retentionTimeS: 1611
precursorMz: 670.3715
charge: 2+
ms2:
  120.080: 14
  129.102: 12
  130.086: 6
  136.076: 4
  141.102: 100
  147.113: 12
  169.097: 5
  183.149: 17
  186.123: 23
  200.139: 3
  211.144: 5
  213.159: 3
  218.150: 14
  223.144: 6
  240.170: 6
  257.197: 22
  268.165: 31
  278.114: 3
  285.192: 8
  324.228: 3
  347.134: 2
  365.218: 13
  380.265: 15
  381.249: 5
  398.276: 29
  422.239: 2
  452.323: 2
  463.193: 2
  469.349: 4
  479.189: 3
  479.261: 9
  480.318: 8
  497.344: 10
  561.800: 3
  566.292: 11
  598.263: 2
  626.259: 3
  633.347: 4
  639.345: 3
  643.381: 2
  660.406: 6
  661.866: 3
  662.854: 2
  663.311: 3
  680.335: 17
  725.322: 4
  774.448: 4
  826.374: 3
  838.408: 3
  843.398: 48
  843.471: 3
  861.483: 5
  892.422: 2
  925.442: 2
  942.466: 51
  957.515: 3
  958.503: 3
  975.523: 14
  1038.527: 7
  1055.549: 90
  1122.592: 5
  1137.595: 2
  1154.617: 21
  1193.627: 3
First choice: (+57.02)-KVIVYNSNFAK (50%); alternatively K(+57.02)VIVYNSNFAK (40%)
The peaks do not settle the modification site.
Observed mass: 1338.728 Da
Assigned peaks for the leading candidate: 147.113 y1 +K, 218.150 y2 +A, 365.218 y3 +F, 479.261 y4 +N, 566.292 y5 +S, 680.335 y6 +N, 843.398 y7 +Y, 942.466 y8 +V, 1055.549 y9 +I, 1154.617 y10 +V, 186.123 b1 +(+57.02)-K, 285.192 b2 +V, 398.276 b3 +I, 497.344 b4 +V, 660.406 b5 +Y, 774.448 b6 +N, 861.483 b7 +S, 975.523 b8 +N, 1122.592 b9 +F, 561.800 b9++, 1193.627 b10 +A, 129.102 y1-H2O, 130.086 y1-NH3, 200.139 y2-H2O, 663.311 y6-NH3, 826.374 y7-NH3, 925.442 y8-NH3, 1038.527 y9-NH3, 1137.595 y10-NH3, 268.165 b2-NH3, 380.265 b3-H2O, 381.249 b3-NH3, 480.318 b4-NH3, 643.381 b5-NH3, 843.471 b7-H2O, 422.239 b7-H2O++, 957.515 b8-H2O, 958.503 b8-NH3, 257.197 a2, 469.349 a4, 213.159 int. VI, 278.114 int. YN, 463.193 int. NSNF, 479.189 int. YNSN, 120.080 imm. F, 136.076 imm. Y

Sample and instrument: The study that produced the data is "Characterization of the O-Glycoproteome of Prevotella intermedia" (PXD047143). Material from Prevotella intermedia ATCC 25611 = DSM 20706 was analysed. Sample details: strain: ATCC 25611. Peptides were produced with trypsin as the protease. MS instrument: Orbitrap Fusion Lumos.